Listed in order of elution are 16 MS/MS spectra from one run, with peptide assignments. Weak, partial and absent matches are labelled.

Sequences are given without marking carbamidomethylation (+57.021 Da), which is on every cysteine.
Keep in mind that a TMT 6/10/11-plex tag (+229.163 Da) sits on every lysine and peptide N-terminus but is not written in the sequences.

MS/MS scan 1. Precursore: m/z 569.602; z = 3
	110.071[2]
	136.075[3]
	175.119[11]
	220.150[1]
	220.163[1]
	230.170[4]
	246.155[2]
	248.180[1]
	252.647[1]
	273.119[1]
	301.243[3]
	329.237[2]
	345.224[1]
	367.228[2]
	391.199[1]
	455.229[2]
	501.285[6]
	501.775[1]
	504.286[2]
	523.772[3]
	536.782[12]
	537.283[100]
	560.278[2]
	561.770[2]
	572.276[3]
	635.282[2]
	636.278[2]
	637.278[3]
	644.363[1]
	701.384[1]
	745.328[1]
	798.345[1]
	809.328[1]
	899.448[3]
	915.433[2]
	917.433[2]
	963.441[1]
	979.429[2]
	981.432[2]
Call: HHYNQYMEEAR (0.90)
Peak labels: 110.071 = imm H, 136.075 = imm Y, 175.119 = y1, 230.170 = cleaved tag, 246.155 = y2, 252.647 = b2 2+, 367.228 = b1, 391.199 = b4 2+, 455.229 = b5 2+, 504.286 = b2, 635.282 = y5, 798.345 = y6

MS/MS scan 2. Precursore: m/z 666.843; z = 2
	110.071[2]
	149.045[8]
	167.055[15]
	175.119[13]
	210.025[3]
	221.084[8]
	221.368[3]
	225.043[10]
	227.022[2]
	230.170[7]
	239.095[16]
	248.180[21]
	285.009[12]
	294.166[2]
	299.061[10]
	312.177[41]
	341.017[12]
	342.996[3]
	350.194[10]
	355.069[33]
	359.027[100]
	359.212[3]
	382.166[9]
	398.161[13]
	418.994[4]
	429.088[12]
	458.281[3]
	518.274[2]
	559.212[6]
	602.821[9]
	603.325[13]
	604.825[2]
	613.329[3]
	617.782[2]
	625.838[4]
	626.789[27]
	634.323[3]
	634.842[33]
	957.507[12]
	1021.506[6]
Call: EVTM[Oxidation]ISDHR (0.90)
Peak labels: 110.071 = imm H, 175.119 = y1, 230.170 = cleaved tag, 294.166 = y2-H2O, 312.177 = y2, 359.212 = b1, 458.281 = b2, 634.842 = prec-CH4SO 2+, 957.507 = b7-CH4SO, 1021.506 = b7

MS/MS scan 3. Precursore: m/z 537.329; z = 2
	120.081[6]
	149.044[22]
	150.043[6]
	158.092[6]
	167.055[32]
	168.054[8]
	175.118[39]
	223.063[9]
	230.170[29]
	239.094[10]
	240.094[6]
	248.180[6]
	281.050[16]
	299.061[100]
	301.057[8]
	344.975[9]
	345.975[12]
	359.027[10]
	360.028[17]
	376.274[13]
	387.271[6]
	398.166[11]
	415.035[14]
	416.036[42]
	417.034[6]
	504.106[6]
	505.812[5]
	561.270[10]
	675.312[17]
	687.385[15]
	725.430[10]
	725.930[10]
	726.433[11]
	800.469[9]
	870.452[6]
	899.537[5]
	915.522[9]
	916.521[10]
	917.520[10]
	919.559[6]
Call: TIENLVR (0.25) or GIGTEIVR (0.25) or something unlisted (0.50)
The evidence is split between these peptides.
Peak labels, taking the likeliest candidate: 158.092 = y1-NH3, 175.118 = y1, 230.170 = cleaved tag, 387.271 = y3, 687.385 = b4, 725.430 = y6-H2O, 800.469 = b5, 899.537 = b6

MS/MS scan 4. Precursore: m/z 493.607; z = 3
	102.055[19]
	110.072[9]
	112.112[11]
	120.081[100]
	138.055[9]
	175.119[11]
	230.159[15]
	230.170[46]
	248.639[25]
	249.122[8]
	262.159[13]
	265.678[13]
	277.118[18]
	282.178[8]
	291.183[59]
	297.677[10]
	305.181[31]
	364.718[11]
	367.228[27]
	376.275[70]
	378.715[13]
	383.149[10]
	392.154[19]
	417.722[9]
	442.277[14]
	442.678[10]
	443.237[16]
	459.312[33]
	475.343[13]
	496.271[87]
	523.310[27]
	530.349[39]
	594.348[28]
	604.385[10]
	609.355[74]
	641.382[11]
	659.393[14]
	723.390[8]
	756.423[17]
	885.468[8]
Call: HEIFEAM[Oxidation]K (0.99)
Peak labels: 102.055 = imm E, 110.072 = imm H, 120.081 = imm F, 230.159 = y2-CH4SO 2+, 230.170 = cleaved tag, 248.639 = b2 2+, 249.122 = internal FE-CO, 262.159 = y2 2+, 265.678 = y3-CH4SO 2+, 277.118 = internal FE, 297.677 = y3 2+, 305.181 = b3 2+, 367.228 = b1, 376.275 = y1, 378.715 = b4 2+, 443.237 = b5 2+, 459.312 = y2-CH4SO, 496.271 = b2, 523.310 = y2, 530.349 = y3-CH4SO, 594.348 = y3, 609.355 = b3, 659.393 = y4-CH4SO, 723.390 = y4, 756.423 = b4, 885.468 = b5

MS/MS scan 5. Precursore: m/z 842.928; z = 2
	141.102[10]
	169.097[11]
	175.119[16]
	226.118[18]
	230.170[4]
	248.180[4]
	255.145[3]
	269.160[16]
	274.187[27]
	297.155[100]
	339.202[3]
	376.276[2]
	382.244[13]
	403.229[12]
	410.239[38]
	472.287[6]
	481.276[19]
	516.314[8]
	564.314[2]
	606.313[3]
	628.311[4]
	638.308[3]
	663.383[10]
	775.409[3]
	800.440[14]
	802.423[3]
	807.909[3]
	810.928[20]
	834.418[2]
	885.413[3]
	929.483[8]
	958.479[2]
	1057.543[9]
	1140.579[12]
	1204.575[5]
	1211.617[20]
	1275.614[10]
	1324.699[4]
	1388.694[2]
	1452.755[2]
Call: no confident match

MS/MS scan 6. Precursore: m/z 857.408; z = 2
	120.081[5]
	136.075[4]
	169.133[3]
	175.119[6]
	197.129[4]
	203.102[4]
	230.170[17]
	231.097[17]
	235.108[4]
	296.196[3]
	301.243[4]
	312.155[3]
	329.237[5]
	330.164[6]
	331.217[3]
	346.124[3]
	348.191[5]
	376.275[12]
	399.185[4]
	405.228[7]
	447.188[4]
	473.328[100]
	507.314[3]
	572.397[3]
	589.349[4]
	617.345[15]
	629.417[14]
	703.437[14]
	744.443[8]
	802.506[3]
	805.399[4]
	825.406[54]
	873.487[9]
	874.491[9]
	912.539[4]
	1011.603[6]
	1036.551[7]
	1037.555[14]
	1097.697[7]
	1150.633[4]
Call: VMTEDEIM[Oxidation]DMVR (0.85) or something unlisted (0.15)
Peak labels: 175.119 = y1, 230.170 = cleaved tag, 301.243 = a1, 329.237 = b1, 405.228 = y3, 805.399 = b5, 825.406 = prec-CH4SO 2+

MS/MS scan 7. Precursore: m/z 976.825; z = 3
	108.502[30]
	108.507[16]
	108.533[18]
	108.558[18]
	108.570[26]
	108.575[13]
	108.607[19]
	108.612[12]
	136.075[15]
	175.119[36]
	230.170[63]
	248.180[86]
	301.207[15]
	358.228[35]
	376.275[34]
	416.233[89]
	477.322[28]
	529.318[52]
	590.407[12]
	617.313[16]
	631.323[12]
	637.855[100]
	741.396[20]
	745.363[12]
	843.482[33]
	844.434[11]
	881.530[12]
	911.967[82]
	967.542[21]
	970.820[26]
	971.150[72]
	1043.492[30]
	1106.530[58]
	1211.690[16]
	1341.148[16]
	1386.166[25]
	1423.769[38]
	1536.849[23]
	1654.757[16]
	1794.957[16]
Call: unassigned

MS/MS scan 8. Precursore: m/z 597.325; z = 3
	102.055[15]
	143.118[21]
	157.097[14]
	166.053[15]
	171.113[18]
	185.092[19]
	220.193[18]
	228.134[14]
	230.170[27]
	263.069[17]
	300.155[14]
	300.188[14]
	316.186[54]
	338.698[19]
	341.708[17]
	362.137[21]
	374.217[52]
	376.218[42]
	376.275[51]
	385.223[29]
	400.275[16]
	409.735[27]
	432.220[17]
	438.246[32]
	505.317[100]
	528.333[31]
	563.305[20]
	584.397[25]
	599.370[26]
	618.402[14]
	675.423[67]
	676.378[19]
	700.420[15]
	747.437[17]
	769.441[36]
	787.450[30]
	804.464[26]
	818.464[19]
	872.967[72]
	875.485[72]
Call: GLQATSVQVVDM[Oxidation]PSL (0.90)
Peak labels: 230.170 = cleaved tag, 316.186 = y3, 400.275 = b2, 528.333 = b3, 599.370 = b4, 700.420 = b5, 769.441 = b6-H2O, 787.450 = b6

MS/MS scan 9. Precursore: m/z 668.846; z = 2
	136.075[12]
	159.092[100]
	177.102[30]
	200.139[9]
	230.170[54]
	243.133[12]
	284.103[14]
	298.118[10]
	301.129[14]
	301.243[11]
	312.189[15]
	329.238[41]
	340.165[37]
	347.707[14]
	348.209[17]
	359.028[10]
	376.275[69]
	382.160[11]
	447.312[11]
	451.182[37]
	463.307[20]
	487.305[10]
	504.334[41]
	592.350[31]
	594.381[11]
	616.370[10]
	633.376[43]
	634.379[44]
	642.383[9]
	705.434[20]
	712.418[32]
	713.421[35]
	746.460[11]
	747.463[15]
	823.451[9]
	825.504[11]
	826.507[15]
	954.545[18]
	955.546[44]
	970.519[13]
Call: not identified
Several fragments fit a peptide of similar m/z: VPQSAIEWNIEQK (3+, m/z 667.38): 376.275 = y1, 504.334 = y2, 633.376 = y3, 712.418 = b5, 746.460 = y4, 825.504 = b6, 954.545 = b7

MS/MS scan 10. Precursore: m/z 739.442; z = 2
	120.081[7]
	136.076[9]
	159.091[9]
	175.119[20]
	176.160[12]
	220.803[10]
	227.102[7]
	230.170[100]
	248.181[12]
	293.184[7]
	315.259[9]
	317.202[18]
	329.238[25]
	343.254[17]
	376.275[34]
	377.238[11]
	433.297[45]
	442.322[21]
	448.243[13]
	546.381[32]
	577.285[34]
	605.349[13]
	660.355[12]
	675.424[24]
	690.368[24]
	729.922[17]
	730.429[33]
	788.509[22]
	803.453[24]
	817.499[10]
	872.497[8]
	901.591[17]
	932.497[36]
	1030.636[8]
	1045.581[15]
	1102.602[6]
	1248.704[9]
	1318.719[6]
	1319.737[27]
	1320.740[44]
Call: SMELLEIGK (0.99)
Peak labels: 230.170 = cleaved tag, 317.202 = b1, 376.275 = y1, 433.297 = y2, 448.243 = b2, 546.381 = y3, 577.285 = b3, 675.424 = y4, 690.368 = b4, 730.429 = prec-H2O 2+, 788.509 = y5, 803.453 = b5, 901.591 = y6, 932.497 = b6, 1030.636 = y7, 1045.581 = b7, 1102.602 = b8

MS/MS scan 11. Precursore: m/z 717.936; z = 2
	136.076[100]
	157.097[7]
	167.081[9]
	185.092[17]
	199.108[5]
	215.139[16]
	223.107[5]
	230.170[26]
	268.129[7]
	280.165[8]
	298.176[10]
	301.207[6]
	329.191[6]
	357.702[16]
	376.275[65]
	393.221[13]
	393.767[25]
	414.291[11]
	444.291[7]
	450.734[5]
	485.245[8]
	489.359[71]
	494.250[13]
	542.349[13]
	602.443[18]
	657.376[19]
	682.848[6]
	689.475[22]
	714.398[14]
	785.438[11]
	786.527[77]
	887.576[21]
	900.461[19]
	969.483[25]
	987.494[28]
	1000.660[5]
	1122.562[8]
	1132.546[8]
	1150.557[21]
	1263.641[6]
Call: EMLLETLK (0.60) or DLESASLLK selected as M+1 (0.20) or something unlisted (0.20)
The evidence is split between these peptides.
Peak labels, taking the likeliest candidate: 230.170 = cleaved tag, 376.275 = y1, 489.359 = y2

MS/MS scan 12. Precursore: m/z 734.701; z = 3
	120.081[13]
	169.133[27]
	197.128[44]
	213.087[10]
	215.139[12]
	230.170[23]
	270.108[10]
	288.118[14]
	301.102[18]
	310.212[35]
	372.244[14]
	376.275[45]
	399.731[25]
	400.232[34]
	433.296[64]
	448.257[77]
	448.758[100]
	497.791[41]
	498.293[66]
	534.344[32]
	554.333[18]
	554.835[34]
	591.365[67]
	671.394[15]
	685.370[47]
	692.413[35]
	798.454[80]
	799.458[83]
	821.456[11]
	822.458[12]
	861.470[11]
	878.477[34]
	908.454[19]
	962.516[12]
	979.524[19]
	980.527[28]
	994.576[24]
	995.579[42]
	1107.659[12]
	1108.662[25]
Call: LYASEDM[Oxidation]PDGFVIMGVGR (0.45) or LYASEDMPDGFVIM[Oxidation]GVGR (0.15) or something unlisted (0.40)
The doubt is over which residue is modified.
Peak labels, taking the likeliest candidate: 120.081 = imm F, 230.170 = cleaved tag, 861.470 = y8-NH3, 878.477 = y8, 908.454 = b6

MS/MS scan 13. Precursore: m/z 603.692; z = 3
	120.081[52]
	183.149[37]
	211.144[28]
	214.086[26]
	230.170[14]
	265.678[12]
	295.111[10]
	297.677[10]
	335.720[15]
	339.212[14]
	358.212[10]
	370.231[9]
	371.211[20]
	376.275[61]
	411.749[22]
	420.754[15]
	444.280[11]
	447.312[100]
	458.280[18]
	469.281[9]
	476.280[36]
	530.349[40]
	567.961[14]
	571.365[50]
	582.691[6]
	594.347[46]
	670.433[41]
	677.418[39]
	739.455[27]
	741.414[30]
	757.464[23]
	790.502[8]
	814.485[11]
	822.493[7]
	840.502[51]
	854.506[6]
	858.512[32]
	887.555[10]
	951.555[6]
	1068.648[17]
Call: VELVSTPLFM[Oxidation]AK (0.99)
Peak labels: 120.081 = imm F, 183.149 = internal PL-CO, 211.144 = internal PL, 230.170 = cleaved tag, 265.678 = y3-CH4SO 2+, 295.111 = internal FM[Oxidation], 297.677 = y3 2+, 339.212 = y4-CH4SO 2+, 358.212 = internal PLF, 371.211 = y4 2+, 376.275 = y1, 444.280 = y6-CH4SO 2+, 447.312 = y2, 458.280 = b2, 476.280 = y6 2+, 530.349 = y3-CH4SO, 571.365 = b3, 594.347 = y3, 670.433 = b4, 677.418 = y4-CH4SO, 739.455 = b5-H2O, 741.414 = y4, 757.464 = b5, 790.502 = y5-CH4SO, 840.502 = b6-H2O, 854.506 = y5, 858.512 = b6, 887.555 = y6-CH4SO, 951.555 = y6, 1068.648 = b8

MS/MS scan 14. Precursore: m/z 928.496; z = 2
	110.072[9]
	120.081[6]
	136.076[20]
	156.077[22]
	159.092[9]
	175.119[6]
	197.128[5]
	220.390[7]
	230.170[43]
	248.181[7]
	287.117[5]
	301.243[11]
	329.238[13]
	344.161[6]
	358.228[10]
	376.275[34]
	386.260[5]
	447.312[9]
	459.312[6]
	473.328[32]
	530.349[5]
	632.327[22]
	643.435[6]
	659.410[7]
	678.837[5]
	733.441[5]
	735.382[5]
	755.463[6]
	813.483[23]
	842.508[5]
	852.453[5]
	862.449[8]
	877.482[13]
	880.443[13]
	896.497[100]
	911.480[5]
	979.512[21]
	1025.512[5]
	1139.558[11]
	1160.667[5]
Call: VGMDTFVPWAM[Oxidation]K (0.98)
Peak labels: 120.081 = imm F, 159.092 = imm W, 230.170 = cleaved tag, 301.243 = a1, 329.238 = b1, 376.275 = y1, 386.260 = b2, 459.312 = y2-CH4SO, 530.349 = y3-CH4SO, 632.327 = b4, 813.483 = y5-CH4SO, 852.453 = a6, 877.482 = y5, 880.443 = b6, 896.497 = prec-CH4SO 2+, 979.512 = b7, 1160.667 = y8-CH4SO

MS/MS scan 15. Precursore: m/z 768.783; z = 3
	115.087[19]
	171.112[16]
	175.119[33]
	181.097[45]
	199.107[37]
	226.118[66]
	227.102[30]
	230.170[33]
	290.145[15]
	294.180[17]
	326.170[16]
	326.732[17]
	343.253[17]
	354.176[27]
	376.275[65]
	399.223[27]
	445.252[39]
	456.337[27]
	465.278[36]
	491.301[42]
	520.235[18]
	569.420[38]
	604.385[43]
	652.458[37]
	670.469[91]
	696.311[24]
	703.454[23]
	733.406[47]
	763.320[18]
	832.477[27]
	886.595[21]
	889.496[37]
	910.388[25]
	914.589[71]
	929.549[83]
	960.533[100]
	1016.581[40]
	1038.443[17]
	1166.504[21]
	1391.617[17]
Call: unassigned

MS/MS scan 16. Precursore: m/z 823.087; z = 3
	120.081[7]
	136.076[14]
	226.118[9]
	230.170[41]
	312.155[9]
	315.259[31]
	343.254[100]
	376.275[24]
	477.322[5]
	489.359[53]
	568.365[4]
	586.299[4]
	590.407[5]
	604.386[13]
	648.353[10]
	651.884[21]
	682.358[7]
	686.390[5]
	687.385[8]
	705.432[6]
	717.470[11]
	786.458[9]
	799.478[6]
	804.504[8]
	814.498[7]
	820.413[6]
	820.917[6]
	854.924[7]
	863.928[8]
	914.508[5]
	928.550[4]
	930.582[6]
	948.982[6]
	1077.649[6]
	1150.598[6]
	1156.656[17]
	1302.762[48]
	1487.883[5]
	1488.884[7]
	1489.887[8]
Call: no confident match
Several fragments fit a peptide of similar m/z: LPQFNVIDLK (2+, m/z 823.01): 376.275 = y1, 489.359 = y2, 568.365 = b3, 604.386 = y3, 717.470 = y4, 928.550 = b6, 930.582 = y6, 1077.649 = y7, 1156.656 = b8, 1302.762 = y9

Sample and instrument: Sampled organism(s): Oceanidesulfovibrio marinus. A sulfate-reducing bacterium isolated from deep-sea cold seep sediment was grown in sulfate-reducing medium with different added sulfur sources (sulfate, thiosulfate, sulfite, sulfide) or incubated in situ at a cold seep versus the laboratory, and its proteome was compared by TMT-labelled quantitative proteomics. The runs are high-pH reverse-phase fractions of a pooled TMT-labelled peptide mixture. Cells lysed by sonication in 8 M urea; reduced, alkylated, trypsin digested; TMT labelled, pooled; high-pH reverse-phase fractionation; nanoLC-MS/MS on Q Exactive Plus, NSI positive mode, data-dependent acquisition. Sample details: run type: fraction series; strain: CS1; material: cells. The protein sample was treated with trypsin for digestion. Measured on Q Exactive Plus (HCD).